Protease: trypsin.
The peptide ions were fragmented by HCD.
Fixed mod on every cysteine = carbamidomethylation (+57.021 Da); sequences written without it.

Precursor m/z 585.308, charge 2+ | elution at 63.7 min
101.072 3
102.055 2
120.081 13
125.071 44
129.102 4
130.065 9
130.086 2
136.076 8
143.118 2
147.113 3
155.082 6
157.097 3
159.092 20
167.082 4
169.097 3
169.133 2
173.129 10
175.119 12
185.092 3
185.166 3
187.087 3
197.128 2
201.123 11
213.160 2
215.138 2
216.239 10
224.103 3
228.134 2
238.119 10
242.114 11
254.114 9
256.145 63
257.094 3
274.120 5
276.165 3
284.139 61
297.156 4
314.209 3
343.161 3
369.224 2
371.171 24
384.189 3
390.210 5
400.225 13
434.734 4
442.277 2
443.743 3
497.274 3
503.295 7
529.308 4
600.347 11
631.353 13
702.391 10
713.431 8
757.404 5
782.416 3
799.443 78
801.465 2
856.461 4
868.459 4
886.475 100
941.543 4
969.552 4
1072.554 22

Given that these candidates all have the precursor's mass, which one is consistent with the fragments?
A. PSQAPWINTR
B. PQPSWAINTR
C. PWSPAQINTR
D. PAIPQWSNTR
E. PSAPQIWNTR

Option C, PWSPAQINTR. Looking at matched b and y ions, we get 7 for A, 5 for B, 13 for C, 5 for D and 5 for E.

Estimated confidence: 0.99
Peaks accounted for: y1 175.119 | y2 276.165 | y3 390.210 | y4 503.295 | y5 631.353 | y6 702.391 | y7 799.443 | y7²⁺ 400.225 | y8 886.475 | y8²⁺ 443.743 | y9 1072.554 | b2 284.139 | b3 371.171 | y7-NH3 782.416 | y8-H2O 868.459 | y8-H2O²⁺ 434.734 | a2 256.145 | int SP-CO 157.097 | int SP-H2O 167.082 | int PA 169.097 | int SP 185.092 | int IN 228.134 | int WS 274.120 | int PAQ 297.156 | int SPAQ 384.189 | Imm-Q 101.072 | Imm-W 159.092